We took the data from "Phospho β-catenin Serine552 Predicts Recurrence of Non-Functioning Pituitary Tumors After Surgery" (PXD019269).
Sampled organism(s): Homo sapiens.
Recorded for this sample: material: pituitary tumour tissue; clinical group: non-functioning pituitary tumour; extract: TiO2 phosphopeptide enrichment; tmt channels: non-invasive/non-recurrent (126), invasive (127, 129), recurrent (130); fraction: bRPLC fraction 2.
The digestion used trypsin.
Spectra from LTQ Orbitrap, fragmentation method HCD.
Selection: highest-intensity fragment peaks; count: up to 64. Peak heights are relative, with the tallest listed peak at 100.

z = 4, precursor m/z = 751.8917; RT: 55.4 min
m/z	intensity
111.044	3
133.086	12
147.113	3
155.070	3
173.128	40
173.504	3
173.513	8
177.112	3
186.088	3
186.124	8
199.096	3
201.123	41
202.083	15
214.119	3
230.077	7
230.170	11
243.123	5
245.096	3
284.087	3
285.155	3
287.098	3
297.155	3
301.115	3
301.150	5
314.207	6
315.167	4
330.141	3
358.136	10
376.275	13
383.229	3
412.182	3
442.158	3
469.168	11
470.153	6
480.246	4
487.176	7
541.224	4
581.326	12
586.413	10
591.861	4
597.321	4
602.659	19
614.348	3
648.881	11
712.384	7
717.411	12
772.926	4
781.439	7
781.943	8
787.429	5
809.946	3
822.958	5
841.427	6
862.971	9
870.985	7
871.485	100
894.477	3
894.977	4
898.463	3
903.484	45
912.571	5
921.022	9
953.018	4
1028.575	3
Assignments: 376.28 y(1) +K(tmt), 586.41 y(3) +PL, 912.57 y(6) +PTQ, 591.86 y(8)(2+) +NR, 648.88 y(9)(2+) +N, 717.41 y(10)(2+) +H, 781.44 y(11)(2+) +Q, 903.48 y(13)(2+) +PM(ox), 602.66 y(13)(3+), 953.02 y(14)(2+) +V, 201.12 b(2) +SL, 314.21 b(3) +L, 614.35 b(6) +SNV, 772.93 y(11)-NH3(2+), 871.49 y(13)-CH4SO(2+), 894.48 y(13)-H2O(2+), 894.98 y(13)-NH3(2+), 921.02 y(14)-CH4SO(2+), 383.23 b(4)-H2O, 597.32 b(6)-NH3, 173.13 a(2), 186.09 NA internal, 186.12 NV-CO internal, 202.08 SN internal, 214.12 NV internal, 230.08 DN internal, 245.10 PM(ox) internal, 285.16 NAV internal, 287.10 GDN internal, 297.16 LSN-H2O internal, 301.12 DNA internal, 301.15 SNV internal, 315.17 LSN internal, 358.14 GDNA internal, 230.17 tag ion, 781.94 y(11)(2+) isotope
Putative peptide: SLLSNVEGDNAVPM(ox)QHNNRPTQPLK(tmt) (75%) or SLLSNVEGDNAVP(ox)MQHNNRPTQPLK(tmt) (20%)
From protein: Carbonic anhydrase 1 (CA1, P00915)